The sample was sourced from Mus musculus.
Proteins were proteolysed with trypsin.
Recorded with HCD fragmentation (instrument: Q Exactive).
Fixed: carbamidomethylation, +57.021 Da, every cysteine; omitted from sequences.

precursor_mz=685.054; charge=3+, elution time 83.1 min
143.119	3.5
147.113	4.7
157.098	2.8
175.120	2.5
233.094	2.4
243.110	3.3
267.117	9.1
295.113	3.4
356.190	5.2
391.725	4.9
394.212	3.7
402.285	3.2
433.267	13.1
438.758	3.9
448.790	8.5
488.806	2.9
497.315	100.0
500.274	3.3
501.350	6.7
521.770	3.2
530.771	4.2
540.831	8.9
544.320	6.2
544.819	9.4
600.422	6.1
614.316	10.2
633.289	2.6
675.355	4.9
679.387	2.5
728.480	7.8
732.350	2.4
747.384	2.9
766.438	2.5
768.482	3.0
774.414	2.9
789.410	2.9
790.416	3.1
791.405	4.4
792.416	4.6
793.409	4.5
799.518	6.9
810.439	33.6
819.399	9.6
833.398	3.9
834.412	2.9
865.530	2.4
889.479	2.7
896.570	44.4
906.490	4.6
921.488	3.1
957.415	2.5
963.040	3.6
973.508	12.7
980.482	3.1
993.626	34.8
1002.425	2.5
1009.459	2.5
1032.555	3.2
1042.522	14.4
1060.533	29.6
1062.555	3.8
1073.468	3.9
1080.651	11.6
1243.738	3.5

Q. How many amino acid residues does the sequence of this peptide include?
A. Peptide length = 19 residues.

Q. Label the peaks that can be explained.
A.
* 147.11 = y1 +K
* 402.29 = y3 +VR
* 501.35 = y4 +V
* 600.42 = y5 +V
* 728.48 = y6 +Q
* 799.52 = y7 +A
* 896.57 = y8 +P
* 448.79 = y8^2
* 993.63 = y9 +P
* 497.32 = y9^2
* 1080.65 = y10 +S
* 540.83 = y10^2
* 906.49 = y17^2
* 963.04 = y18^2 +L
* 500.27 = b4
* 614.32 = b6 +GG
* 356.19 = b7^2 +P
* 810.44 = b8 +V
* 973.51 = b9 +Y
* 1060.53 = b10 +S
* 530.77 = b10^2
* 488.81 = y9-NH3^2
* 793.41 = b8-NH3
* 1042.52 = b10-H2O
* 521.77 = b10-H2O^2
* 679.39 = precursor-NH3^3
* 394.21 = PPAQ internal

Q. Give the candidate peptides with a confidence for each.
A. KLEEGGPVYSPPAQVVVRK
Estimated confidence: 99%

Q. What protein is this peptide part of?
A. Mitochondrial proton/calcium exchanger protein (Letm1, Q9Z2I0), residues 132 to 150.

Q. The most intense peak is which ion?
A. The peak at m/z 497.315 is assigned to y9^2, which represents the last 9 residues (PPAQVVVRK), charge 2+.

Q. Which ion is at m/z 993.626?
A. The ion observed at m/z 993.626 is y9. It represents the last 9 residues (PPAQVVVRK), charge 1+.